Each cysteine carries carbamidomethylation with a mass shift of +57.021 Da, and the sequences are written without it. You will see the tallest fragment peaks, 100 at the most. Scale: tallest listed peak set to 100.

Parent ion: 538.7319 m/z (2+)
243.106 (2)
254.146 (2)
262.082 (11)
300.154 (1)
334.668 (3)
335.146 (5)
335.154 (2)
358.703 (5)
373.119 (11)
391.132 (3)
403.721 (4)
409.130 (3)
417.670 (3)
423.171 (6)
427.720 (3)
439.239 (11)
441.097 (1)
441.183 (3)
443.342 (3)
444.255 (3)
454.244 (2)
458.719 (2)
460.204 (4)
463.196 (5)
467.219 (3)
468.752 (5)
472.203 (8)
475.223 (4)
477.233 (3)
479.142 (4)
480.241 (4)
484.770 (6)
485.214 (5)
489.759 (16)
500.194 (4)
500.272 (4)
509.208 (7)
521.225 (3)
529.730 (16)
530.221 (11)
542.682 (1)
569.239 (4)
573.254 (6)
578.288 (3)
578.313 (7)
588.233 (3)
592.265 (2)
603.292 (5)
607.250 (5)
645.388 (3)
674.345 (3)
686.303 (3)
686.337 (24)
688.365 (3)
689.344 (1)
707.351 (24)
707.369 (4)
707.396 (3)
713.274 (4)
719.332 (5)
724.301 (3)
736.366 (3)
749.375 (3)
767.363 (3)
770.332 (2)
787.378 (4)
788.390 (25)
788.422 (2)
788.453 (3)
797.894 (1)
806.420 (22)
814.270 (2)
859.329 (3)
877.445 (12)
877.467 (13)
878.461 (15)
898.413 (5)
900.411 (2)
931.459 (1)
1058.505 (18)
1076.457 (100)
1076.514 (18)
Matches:
1) CETLTHCR - firm
Modifications: only the fixed ones; Bond coverage: 6 of 7; Protein: Choline-phosphate cytidylyltransferase (PCT1, P13259); Protein's organism: Saccharomyces cerevisiae; Observed mass: 1075.449 Da; Residues the ladder does not order: C7-R8
Fragment ions:
mz,ion
335.146,y2 +CR
472.203,y3 +H
573.254,y4 +T
686.337,y5 +L
787.378,y6 +T
458.719,y7^2 +E
391.132,b3 +CET
334.668,y5-18^2
335.154,y5-17^2
898.413,y7-18
373.119,b3-18
724.301,b6-18
262.082,a2
529.730,p-18^2
530.221,p-17^2
1076.457,p

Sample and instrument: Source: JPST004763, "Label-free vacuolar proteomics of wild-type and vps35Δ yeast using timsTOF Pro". Organism: Saccharomyces cerevisiae. Conditions of this sample: strain: BY4741; material: isolated vacuoles; genotype: vps35 deletion; time: stationary phase. Digestion protease: trypsin. The measurements were made on timsTOF Pro.